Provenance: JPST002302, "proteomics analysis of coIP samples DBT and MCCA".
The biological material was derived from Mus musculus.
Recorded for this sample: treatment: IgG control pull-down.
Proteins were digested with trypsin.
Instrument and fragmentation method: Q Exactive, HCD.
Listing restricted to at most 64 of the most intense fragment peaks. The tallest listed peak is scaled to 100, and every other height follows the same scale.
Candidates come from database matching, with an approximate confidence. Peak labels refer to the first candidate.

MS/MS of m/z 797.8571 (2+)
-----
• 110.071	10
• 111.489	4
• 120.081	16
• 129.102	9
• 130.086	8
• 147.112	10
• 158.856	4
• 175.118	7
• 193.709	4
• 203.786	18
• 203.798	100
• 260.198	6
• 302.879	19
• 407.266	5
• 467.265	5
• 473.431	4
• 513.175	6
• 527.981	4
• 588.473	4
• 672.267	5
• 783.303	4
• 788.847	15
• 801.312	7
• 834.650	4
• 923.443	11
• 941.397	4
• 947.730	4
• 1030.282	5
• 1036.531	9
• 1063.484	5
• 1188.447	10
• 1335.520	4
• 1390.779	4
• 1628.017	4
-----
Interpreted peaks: y1 at 147.112; y2 at 260.198; y3 at 407.266; y8 at 923.443; y9 at 1036.531; b5 at 672.267; b6 at 801.312; b10 at 1188.447; b11 at 1335.520; y1-H2O at 129.102; y1-NH3 at 130.086; b6-H2O at 783.303; prec-H2O²⁺ at 788.847; Imm-H at 110.071; Imm-F at 120.081
First choice: EEM(+31.99)HLEDSANFIK
ID confidence: highly likely, 85%
Modifications: dioxidation on M3
Calculated monoisotopic mass: 1593.6981 Da
Matched intensity: 38%
Protein match: Sarcoplasmic/endoplasmic reticulum calcium ATPase 2 (Atp2a2, O55143)
Residues: 573-585
Organism: Mus musculus
Residues the ladder does not order: E1-H4, D7-N10